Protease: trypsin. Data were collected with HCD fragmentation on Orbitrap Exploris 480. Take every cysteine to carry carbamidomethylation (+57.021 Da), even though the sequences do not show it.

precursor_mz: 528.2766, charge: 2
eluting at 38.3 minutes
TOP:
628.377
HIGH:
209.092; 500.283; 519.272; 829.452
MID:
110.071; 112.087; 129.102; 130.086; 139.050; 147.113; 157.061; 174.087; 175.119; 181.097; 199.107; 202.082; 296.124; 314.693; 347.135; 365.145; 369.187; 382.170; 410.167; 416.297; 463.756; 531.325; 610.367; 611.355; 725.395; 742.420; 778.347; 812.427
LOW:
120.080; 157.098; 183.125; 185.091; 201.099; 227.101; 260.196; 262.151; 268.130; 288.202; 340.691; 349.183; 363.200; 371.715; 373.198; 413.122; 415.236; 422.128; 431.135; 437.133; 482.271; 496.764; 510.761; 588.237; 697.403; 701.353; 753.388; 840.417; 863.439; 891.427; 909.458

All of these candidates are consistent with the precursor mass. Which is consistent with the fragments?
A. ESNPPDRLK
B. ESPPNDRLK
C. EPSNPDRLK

The answer is EPSNPDRLK, option C. Totals of matched b and y ions: 8 for A, 8 for B and 11 for C.

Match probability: 99%
Peak assignments:
147.11	y1
260.20	y2
416.30	y3
531.33	y4
628.38	y5
314.69	y5^2
742.42	y6
371.72	y6^2
829.45	y7
463.76	y8^2
227.10	b2
129.10	y1-H2O
130.09	y1-NH3
610.37	y5-H2O
611.36	y5-NH3
725.40	y6-NH3
363.20	y6-NH3^2
812.43	y7-NH3
209.09	b2-H2O
296.12	b3-H2O
410.17	b4-H2O
778.35	b7-H2O
891.43	b8-H2O
199.11	a2
519.27	p-H2O^2
157.10	internal PS-CO
174.09	internal SN-CO
185.09	internal PS
202.08	internal SN
369.19	internal PDR
482.27	internal PDRL
112.09	imm R-NH3